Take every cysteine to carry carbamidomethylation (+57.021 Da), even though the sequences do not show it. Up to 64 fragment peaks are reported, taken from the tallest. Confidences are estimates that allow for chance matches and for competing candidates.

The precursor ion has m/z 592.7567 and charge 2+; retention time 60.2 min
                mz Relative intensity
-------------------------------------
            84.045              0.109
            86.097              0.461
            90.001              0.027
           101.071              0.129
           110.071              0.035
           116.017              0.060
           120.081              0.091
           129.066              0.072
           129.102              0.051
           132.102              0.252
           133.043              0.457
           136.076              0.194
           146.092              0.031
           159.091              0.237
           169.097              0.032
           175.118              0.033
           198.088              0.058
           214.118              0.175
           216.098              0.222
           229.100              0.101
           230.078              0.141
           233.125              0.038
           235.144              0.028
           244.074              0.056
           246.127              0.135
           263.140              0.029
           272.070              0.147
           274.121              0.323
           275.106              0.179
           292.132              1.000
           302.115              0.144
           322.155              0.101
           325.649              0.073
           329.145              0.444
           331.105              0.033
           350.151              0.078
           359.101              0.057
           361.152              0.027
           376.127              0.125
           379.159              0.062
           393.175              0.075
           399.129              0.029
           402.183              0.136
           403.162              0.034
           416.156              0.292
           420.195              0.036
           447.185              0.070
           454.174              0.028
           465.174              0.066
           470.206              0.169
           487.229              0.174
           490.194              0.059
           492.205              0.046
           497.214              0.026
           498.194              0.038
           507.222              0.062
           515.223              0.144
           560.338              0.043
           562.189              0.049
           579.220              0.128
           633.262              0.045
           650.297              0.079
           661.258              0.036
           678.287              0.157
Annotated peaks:
mz,ion
132.102,y1
292.132,y2
420.195,y3
507.222,y4
214.118,b2
329.145,b3
515.223,b4
678.287,b5
274.121,y2-H2O
402.183,y3-H2O
403.162,y3-NH3
490.194,y4-NH3
497.214,b4-H2O
498.194,b4-NH3
661.258,b5-NH3
487.229,a4
650.297,a5
198.088,internal SQ-H2O
216.098,internal SQ
230.078,internal ND
302.115,internal DW
322.155,internal WY-CO
350.151,internal WY
361.152,internal YSQ-H2O
376.127,internal SQC
379.159,internal YSQ
416.156,internal NDW
465.174,internal DWY
579.220,internal NDWY
84.045,imm(Q-NH3)
86.097,imm(L/I)
101.071,imm(Q)
133.043,imm(C(cam))
136.076,imm(Y)
159.091,imm(W)
What it could be:
#1 VNDWYSQCL - 0.99
Modifications: only the fixed ones | Molecular formula: C52H73N13O17S | Calculated mass: 1183.4968 Da | Precursor mass error: +1.7 ppm | Backbone bonds with an ion: 7 of 8 | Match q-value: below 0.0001 | Precursor neutral mass: 1183.499 Da | Residues the ladder does not order: V1-N2

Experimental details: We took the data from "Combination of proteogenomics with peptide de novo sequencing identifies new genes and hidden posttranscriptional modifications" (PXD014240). The sample was obtained from Sordaria macrospora. Proteolytic enzyme: trypsin.